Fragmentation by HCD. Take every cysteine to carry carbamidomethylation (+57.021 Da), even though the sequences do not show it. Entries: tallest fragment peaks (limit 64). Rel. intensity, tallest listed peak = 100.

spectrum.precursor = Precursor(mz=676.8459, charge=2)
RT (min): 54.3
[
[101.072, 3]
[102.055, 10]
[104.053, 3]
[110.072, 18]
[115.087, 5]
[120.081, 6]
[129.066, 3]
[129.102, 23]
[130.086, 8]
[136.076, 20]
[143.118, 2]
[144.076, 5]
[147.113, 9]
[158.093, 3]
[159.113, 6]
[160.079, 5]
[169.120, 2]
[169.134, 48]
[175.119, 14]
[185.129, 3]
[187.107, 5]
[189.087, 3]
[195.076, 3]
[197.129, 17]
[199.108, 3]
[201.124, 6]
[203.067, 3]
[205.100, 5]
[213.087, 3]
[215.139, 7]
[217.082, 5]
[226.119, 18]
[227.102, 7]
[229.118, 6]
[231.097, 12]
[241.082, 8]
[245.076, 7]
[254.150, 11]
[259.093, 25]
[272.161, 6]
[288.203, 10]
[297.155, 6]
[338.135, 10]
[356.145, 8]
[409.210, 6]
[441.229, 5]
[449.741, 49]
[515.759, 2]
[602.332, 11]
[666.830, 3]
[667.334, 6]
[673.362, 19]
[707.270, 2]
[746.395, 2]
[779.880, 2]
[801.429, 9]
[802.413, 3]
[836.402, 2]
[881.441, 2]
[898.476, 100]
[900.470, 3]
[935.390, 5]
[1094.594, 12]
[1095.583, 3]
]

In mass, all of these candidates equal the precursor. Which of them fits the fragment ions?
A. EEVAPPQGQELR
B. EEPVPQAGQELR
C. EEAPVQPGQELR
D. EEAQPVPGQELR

Selected: B, EEPVPQAGQELR. Compare the matched b and y ions: 5 for A, 9 for B, 5 for C and 5 for D.

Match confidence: 0.99
Fragment annotation:
- 101.072: immonium Q
- 102.055: a1
- 129.066: int(AG)
- 158.093: y1-NH3
- 169.134: int(PV-CO)
- 175.119: y1
- 197.129: int(PV)
- 199.108: int(EP-CO)
- 226.119: int(PQ)
- 227.102: int(EP)
- 231.097: a2
- 241.082: b2-H2O
- 259.093: b2
- 288.203: y2
- 297.155: int(PQA)
- 338.135: b3-H2O
- 356.145: b3
- 441.229: y8-NH3^2
- 449.741: y8^2
- 673.362: y6
- 801.429: y7
- 881.441: y8-NH3
- 898.476: y8
- 1094.594: y10